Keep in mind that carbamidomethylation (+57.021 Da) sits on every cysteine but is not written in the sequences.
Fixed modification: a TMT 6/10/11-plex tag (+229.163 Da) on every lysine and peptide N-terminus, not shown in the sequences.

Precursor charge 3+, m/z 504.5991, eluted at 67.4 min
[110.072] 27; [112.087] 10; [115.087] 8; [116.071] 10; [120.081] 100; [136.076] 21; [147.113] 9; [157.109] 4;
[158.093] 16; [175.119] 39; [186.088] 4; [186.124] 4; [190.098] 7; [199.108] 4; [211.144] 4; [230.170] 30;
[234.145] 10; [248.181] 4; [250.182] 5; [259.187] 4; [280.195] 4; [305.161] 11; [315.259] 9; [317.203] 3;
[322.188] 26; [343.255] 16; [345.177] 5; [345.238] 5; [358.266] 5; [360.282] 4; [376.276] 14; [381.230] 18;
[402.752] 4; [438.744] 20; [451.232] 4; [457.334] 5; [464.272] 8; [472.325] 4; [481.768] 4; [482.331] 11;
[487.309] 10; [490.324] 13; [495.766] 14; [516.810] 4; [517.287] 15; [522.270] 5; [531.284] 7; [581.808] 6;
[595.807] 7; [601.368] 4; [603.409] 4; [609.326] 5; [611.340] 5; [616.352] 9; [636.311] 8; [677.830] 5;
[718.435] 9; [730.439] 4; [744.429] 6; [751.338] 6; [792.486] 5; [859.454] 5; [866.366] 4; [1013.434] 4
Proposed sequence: LRFDDNAEFR 99%
Monoisotopic mass: 1510.7731 Da; Precursor mass error: +1.5 ppm; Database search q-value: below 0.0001; Protein: Succinate--CoA ligase [ADP-forming] subunit beta, mitochondrial (ScsbetaA, Q95U38); Residues: 261-270; Taxon: Drosophila melanogaster
Assignments:
112.087 R-NH3 immonium
120.081 F immonium
157.109 y1-H2O
158.093 y1-NH3
175.119 y1
186.088 int. NA
230.170 tag ion
250.182 b2²⁺
305.161 y2-NH3
315.259 a1
322.188 y2
343.255 b1
381.230 b4²⁺
438.744 b5²⁺
451.232 y3
482.331 b2-NH3
495.766 b6²⁺
522.270 y4
531.284 b7²⁺
595.807 b8²⁺
636.311 y5
744.429 b4-NH3
751.338 y6
859.454 b5-NH3
866.366 y7
1013.434 y8

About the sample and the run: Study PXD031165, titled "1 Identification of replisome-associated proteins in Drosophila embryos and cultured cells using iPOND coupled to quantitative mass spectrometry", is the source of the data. Sample source (organism): Drosophila melanogaster. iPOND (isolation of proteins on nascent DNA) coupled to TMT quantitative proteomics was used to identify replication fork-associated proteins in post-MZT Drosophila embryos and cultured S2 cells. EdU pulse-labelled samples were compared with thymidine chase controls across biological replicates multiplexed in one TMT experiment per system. Experimental condition: extract: iPOND streptavidin pull-down of EdU-labelled nascent chromatin; multiplexed conditions: EdU pulse and thymidine chase replicates. The digestion used trypsin. Fragmentation method: HCD.